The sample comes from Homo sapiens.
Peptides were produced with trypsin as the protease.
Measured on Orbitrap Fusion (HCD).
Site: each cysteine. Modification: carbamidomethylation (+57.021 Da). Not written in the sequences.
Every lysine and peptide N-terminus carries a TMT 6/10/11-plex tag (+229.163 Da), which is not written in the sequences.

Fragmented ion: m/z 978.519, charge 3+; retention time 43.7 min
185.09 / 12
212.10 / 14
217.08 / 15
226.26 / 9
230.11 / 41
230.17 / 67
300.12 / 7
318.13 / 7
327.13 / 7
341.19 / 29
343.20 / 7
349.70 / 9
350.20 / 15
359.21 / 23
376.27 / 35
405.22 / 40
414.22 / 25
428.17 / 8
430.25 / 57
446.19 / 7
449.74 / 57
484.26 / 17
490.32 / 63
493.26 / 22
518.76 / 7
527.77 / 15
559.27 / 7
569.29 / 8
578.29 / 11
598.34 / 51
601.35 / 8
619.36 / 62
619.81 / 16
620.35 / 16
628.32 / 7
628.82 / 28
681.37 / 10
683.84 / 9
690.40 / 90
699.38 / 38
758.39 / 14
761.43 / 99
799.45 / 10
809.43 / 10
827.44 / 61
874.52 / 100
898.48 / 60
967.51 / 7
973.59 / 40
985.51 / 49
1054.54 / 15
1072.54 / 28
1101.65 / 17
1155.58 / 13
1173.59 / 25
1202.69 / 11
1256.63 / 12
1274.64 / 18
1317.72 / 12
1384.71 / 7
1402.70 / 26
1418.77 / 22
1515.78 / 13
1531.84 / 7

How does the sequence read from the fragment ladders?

Taking the precursor at m/z 978.519 with its charge of 3+, we get a neutral mass of 2932.535 Da.

y series read C-terminus first; origin at water plus a proton (19.018):
y1 376.27: +357.25 = K(+229.16)
y2 490.32: +114.05 = N
y3 619.36: +129.04 = E
y4 690.40: +71.04 = A
y5 761.43: +71.03 = A
y6 874.52: +113.09 = L/I
y7 973.59: +99.07 = V
y8 1101.65: +128.06 = Q
y9 1202.69: +101.04 = T
y10 1317.72: +115.03 = D
y11 1418.77: +101.05 = T
y12 1531.84: +113.07 = L/I
Last y ion to MH+: 1401.70 = a gap (residues unknown)

The b ions, taken from the N-terminus, build up from a proton (1.007):
b1 359.21: +358.20 = E with the terminal +229.16
b2 430.25: +71.04 = A
b4 598.34: +168.09 = a gap that could be A + P
b5 699.38: +101.04 = T
b6 827.44: +128.06 = Q
b7 898.48: +71.04 = A
b8 985.51: +87.03 = S
b9 1072.54: +87.03 = S
b10 1173.59: +101.05 = T
b11 1274.64: +101.05 = T
b12 1402.70: +128.06 = Q
b13 1515.78: +113.08 = L/I

Putting the steps together: EA<gap 168.09>TQASSTTQLTDTQVLAAENK. This is not a full sequence. L is written for L/I.

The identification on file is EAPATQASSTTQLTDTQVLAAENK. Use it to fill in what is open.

168.09 Da is PA, whose residues add up to 168.090.
The peptide's calculated mass is 2932.540 Da.

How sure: 99%
Peak labels: 212.10 is int TQ-18 | 217.08 is int TD | 230.11 is int TQ | 230.17 is intact tag | 300.12 is int TDT-18 | 318.13 is int TDT | 343.20 is int TQL | 359.21 is b1 | 376.27 is y1 | 430.25 is b2 | 446.19 is int TDTQ | 490.32 is y2 | 598.34 is b4 | 601.35 is y3-18 | 619.36 is y3 | 681.37 is b5-18 | 690.40 is y4 | 699.38 is b5 | 761.43 is y5 | 799.45 is a6 | 809.43 is b6-18 | 827.44 is b6 | 874.52 is y6 | 898.48 is b7 | 967.51 is b8-18 | 973.59 is y7 | 985.51 is b8 | 1054.54 is b9-18 | 1072.54 is b9 | 1101.65 is y8 | 1155.58 is b10-18 | 1173.59 is b10 | 1202.69 is y9 | 1256.63 is b11-18 | 1274.64 is b11 | 1317.72 is y10 | 1402.70 is b12 | 1418.77 is y11 | 1515.78 is b13 | 1531.84 is y12